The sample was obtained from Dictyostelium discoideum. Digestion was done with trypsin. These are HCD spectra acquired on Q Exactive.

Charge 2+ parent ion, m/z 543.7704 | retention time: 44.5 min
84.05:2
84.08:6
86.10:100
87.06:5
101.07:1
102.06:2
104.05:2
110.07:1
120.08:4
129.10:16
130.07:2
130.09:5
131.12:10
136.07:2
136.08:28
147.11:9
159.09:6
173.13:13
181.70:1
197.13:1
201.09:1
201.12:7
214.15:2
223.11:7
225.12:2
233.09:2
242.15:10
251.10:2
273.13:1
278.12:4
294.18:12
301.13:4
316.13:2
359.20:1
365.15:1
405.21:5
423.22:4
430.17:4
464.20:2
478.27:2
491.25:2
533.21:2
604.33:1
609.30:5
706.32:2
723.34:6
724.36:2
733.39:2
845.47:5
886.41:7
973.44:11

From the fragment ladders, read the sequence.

Precursor: m/z 543.7704; charge: 2+; neutral mass: 1085.526 Da.

y series, C-terminal residue first, counted from water plus a proton (19.018):
y1 147.11: +128.09 = K
y2 294.18: +147.07 = F
y3 423.22: +129.04 = E
y4 609.30: +186.08 = W
y5 723.34: +114.04 = N
y6 886.41: +163.07 = Y
y7 973.44: +87.03 = S
Taking the last y ion from MH+ leaves 113.09 = L/I

The peptide LSYNWEFK is the match, with a theoretical mass of 1085.518 Da. Telling L from I takes more than these masses.

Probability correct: 99%
What each peak is: 147.11 is y1+; 294.18 is y2+; 423.22 is y3+; 609.30 is y4+; 723.34 is y5+; 886.41 is y6+; 973.44 is y7+; 201.12 is b2+; 129.10 is y1-H2O+; 130.09 is y1-NH3+; 405.21 is y3-H2O+; 706.32 is y5-NH3+; 173.13 is a2+; 223.11 is int(SY-CO); 233.09 is int(SY-H2O); 251.10 is int(SY); 273.13 is int(NW-CO); 278.12 is int(YN); 301.13 is int(NW); 316.13 is int(WE); 365.15 is int(SYN); 430.17 is int(NWE); 84.05 is immonium E-H2O; 84.08 is immonium K-NH3; 86.10 is immonium L/I; 87.06 is immonium N; 102.06 is immonium E; 120.08 is immonium F; 136.08 is immonium Y; 159.09 is immonium W